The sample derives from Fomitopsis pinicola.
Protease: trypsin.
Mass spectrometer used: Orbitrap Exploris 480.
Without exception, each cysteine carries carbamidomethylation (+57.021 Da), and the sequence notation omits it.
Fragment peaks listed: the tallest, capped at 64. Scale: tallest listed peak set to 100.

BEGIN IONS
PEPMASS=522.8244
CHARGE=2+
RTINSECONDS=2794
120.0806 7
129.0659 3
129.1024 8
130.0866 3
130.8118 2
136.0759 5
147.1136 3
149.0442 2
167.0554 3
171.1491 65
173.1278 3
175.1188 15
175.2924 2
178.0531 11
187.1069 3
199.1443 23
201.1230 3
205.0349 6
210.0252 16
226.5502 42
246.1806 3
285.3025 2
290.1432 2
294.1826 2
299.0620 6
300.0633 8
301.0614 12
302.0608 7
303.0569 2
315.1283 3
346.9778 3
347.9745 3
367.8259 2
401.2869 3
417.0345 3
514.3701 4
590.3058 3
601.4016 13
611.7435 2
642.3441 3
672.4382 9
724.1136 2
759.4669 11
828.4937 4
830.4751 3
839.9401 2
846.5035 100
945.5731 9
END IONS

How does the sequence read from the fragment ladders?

With a charge of 2+, the precursor at m/z 522.8244 amounts to 1043.634 Da as a neutral molecule.

y series, C-terminal end first, starting from the mass of water plus a proton (19.018):
y1 175.1188: +156.1010 = R
y3 401.2869: +226.1681 = perhaps L/I + L/I
y4 514.3701: +113.0832 = L/I
y5 601.4016: +87.0315 = S
y6 672.4382: +71.0366 = A
y7 759.4669: +87.0287 = S
y8 846.5035: +87.0366 = S
y9 945.5731: +99.0696 = V
Final y -> MH+: 99.07 = V

These steps get as far as VVSSASL[226.1681]R, leaving the gaps open. L is written for L/I.

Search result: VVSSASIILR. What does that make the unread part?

226.1681: IL, 226.168 by calculation
The peptide's calculated mass is 1043.634 Da.

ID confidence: 99%
Matched peaks: 171.1491 (a2), 173.1278 (internal SI-CO), 175.1188 (y1), 187.1069 (internal VS), 199.1443 (b2), 201.1230 (internal SI), 401.2869 (y3), 514.3701 (y4), 601.4016 (y5), 672.4382 (y6), 759.4669 (y7), 828.4937 (y8-H2O), 846.5035 (y8), 945.5731 (y9)